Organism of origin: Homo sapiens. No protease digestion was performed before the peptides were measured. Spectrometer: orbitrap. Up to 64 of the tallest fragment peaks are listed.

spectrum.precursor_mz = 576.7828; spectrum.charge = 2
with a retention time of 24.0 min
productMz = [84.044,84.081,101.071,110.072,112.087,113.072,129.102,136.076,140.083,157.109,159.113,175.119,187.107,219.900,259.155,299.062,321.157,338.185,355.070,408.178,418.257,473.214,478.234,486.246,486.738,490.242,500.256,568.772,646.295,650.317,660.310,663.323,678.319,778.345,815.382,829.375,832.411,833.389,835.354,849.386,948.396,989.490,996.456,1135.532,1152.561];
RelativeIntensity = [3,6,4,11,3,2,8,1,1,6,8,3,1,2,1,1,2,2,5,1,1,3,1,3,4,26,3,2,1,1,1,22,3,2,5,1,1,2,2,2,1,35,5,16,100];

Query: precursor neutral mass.
1151.551 Da [(m/z − 1.00728) × 2].

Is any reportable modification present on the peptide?
Modifications to report: none.

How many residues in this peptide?
The peptide is 9 residues long.

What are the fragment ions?
- y2, 338.185
- y5, 663.323
- y6, 778.345
- y7, 849.386
- y8, 996.456
- b4, 490.242
- b6, 678.319
- b7, 815.382
- b8^2+, 486.246
- y2-17, 321.157
- y5-17, 646.295
- b4-17, 473.214
- b6-18, 660.310
- parent, 1152.561
- imm(H), 110.072
- imm(R-17), 112.087
- imm(Y), 136.076

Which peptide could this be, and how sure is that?
- RFADSTHRY [99%]